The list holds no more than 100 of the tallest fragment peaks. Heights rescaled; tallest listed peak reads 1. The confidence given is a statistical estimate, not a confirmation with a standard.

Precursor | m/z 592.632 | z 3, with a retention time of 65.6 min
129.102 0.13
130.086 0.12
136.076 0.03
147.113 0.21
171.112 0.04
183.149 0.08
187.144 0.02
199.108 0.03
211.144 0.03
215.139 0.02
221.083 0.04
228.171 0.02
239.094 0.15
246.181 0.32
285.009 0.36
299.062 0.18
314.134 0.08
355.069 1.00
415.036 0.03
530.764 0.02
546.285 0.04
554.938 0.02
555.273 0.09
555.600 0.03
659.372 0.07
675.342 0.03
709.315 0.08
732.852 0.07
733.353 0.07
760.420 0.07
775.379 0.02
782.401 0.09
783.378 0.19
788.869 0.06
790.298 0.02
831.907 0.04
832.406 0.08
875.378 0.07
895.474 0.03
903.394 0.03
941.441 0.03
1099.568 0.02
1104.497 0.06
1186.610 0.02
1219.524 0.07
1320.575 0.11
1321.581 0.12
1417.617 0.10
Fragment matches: no assignments
Potential peptides: no confident match
Neutral mass: 1774.874 Da

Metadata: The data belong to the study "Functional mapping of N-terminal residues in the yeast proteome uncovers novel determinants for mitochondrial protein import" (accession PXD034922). Organism of origin: Saccharomyces cerevisiae. Recorded for this sample: strain: BY4741; material: cells; genotype: MAK3-protein A tagged; treatment: bait Mak3p (NatC); extract: IgG affinity purification of translating ribosomes (sel-TRAP). The digest was prepared with trypsin. Fragmentation: HCD; instrument: Q Exactive.